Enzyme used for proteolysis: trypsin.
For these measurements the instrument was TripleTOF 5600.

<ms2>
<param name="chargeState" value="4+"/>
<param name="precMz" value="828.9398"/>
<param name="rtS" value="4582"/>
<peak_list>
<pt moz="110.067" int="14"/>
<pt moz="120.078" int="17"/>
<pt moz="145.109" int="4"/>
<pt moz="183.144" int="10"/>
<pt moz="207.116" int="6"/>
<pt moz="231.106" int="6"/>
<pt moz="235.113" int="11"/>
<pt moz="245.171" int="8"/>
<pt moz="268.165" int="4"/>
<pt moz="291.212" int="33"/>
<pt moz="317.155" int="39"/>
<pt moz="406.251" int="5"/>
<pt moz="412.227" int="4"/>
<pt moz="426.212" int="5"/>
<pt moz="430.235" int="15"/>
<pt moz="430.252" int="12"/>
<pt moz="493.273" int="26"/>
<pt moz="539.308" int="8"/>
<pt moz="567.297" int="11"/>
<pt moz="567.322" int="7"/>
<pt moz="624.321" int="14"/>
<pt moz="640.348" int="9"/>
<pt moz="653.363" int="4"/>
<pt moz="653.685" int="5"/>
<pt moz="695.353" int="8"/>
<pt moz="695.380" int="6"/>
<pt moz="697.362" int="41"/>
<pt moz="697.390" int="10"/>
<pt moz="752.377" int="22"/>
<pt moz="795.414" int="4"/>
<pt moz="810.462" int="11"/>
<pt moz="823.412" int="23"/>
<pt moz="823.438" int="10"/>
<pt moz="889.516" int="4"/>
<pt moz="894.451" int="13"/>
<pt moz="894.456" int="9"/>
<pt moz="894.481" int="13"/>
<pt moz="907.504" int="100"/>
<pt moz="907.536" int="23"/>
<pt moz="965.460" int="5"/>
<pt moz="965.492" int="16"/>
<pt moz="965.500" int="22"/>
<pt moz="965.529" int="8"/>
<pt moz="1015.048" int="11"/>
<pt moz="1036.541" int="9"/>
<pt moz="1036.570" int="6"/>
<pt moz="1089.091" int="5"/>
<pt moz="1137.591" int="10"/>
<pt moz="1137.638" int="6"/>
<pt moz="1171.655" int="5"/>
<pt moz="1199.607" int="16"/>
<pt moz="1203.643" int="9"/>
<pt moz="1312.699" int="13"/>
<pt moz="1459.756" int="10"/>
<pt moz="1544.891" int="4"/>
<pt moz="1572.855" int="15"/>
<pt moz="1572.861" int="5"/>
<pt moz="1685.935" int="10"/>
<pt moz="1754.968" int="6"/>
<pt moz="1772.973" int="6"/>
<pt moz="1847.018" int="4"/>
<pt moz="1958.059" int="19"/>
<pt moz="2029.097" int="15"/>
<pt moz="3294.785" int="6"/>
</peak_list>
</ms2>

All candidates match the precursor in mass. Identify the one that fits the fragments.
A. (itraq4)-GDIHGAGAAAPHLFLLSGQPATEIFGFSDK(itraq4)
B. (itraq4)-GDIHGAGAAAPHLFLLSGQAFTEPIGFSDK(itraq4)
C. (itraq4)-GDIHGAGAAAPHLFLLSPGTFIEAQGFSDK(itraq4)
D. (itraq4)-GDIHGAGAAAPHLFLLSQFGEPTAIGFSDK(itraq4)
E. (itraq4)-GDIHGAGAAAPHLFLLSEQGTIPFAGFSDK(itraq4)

It's B: (itraq4)-GDIHGAGAAAPHLFLLSGQAFTEPIGFSDK(itraq4).

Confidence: 99%
Assigned peaks: y7 907.504, y5 697.362, b2 317.155, y1 291.212, y3 493.273, b8 823.412, b7 752.377, b19 1958.059, b10 965.492, b12 1199.607, b3 430.235, b20 2029.097, b15 1572.855, b5 624.321, b13 1312.699, b4 567.297, b20(2+) 1015.048, y6 810.462, b14 1459.756, b16 1685.935, y9 1137.591, y4 640.348, y8 1036.541, b9 894.456, b23(2+) 1203.643, b6 695.353, a4 539.308, b17-H2O 1754.968, b17 1772.973, int PIG 268.165, b3-H2O 412.227, cleaved tag 145.109, b19(3+) 653.363